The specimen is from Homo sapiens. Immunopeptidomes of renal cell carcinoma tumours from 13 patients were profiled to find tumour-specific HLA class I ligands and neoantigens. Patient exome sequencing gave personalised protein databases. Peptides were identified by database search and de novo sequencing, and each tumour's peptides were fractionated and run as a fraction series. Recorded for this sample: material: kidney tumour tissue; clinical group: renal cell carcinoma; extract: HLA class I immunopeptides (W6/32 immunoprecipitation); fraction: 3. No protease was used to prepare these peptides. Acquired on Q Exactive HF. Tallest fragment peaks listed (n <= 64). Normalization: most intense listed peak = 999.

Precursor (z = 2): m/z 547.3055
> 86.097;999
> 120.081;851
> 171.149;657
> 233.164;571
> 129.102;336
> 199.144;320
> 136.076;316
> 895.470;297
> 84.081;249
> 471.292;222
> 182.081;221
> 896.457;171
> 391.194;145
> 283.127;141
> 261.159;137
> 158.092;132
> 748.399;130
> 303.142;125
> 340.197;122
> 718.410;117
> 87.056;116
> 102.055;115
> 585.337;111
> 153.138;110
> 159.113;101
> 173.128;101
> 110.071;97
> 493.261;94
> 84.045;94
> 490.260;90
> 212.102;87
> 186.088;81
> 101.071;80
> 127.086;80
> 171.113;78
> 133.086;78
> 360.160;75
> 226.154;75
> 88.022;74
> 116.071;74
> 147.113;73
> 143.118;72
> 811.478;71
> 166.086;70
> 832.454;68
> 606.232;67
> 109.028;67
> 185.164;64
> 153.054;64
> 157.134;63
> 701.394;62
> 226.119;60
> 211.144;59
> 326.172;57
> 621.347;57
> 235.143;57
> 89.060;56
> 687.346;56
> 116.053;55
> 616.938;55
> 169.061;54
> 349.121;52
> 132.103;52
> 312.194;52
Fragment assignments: 147.113 (y1 +K); 471.292 (y4 +PNL); 585.337 (y5 +N); 748.399 (y6 +Y); 895.470 (y7 +F); 199.144 (b2 +VV); 129.102 (y1-H2O); 171.149 (a2); 212.102 (NP internal); 84.081 (imm. K-NH3); 86.097 (imm. L/I); 87.056 (imm. N); 120.081 (imm. F); 136.076 (imm. Y)
Putative peptide: VVFYNPNLK (98%)
PTMs: none | Elemental formula: C53H80N12O13 | Monoisotopic mass: 1092.5968 Da | Precursor error: -0.3 ppm | Intensity explained: 50% | Bond coverage: 5 of 8 | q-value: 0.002 | Source protein: Rho-related BTB domain-containing protein 3 (RHOBTB3, O94955) | Location: 256-264 | Protein's organism: Homo sapiens | Measured neutral mass: 1092.596 Da | Order not shown by the fragments: P6-L8